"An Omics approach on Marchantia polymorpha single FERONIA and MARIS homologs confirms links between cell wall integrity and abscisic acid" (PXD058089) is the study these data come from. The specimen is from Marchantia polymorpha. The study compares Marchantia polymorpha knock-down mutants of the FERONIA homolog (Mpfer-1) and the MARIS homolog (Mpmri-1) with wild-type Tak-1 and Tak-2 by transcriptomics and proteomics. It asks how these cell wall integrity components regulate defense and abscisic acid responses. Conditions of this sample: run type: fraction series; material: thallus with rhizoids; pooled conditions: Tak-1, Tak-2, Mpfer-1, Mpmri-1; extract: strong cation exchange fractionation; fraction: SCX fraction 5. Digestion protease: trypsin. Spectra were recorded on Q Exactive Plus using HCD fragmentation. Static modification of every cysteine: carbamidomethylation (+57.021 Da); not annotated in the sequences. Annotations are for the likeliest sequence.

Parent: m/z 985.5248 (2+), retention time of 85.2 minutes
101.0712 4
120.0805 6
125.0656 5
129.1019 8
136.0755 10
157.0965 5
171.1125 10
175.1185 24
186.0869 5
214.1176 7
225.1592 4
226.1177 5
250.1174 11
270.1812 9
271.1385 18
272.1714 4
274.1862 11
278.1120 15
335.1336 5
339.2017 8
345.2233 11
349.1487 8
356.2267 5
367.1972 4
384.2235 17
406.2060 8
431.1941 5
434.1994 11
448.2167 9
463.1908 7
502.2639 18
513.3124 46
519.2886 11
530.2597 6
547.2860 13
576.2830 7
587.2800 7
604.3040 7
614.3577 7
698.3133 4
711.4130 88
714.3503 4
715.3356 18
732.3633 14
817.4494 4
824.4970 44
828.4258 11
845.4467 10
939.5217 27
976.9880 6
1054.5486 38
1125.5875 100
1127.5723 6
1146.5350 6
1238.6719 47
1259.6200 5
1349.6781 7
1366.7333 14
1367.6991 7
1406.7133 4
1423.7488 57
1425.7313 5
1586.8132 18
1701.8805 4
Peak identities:
175.1185,y1 +R
274.1862,y2 +V
345.2233,y3 +A
513.3124,y5 +PA
614.3577,y6 +T
711.4130,y7 +P
824.4970,y8 +L
939.5217,y9 +D
1054.5486,y10 +D
1125.5875,y11 +A
1238.6719,y12 +I
1366.7333,y13 +Q
1423.7488,y14 +G
1586.8132,y15 +Y
171.1125,b2 +IG
270.1812,b3 +V
384.2235,b4 +N
547.2860,b5 +Y
604.3040,b6 +G
732.3633,b7 +Q
845.4467,b8 +I
1146.5350,b11 +ADD
1259.6200,b12 +L
1406.7133,y14-NH3
367.1972,b4-NH3
530.2597,b5-NH3
587.2800,b6-NH3
714.3503,b7-H2O
715.3356,b7-NH3
828.4258,b8-NH3
356.2267,a4
519.2886,a5
817.4494,a8
129.1019,int GV-CO
157.0965,int GV
186.0869,int GQ
214.1176,int VN
250.1174,int NY-CO
271.1385,int GVN
278.1120,int NY
335.1336,int NYG
339.2017,int PAAV
349.1487,int YGQ
434.1994,int GVNY
463.1908,int NYGQ
101.0712,imm Q
136.0755,imm Y
Likeliest peptide: IGVNYGQIADDLPTPAAVR
How sure: almost certain, 99%
Modified residues: none; Molecular formula: C87H140N24O28; Monoisotopic mass: 1969.0269 Da; Precursor error: +4.1 ppm; Explained intensity: 88%; Backbone bonds with an ion: 16 of 18; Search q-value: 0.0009; Source protein: glucan endo-1,3-beta-D-glucosidase (AXG93_1112s1360, A0A176WAE4); Protein positions: 26-44; Protein's organism: Marchantia polymorpha; Specificity: one end was not made by the enzyme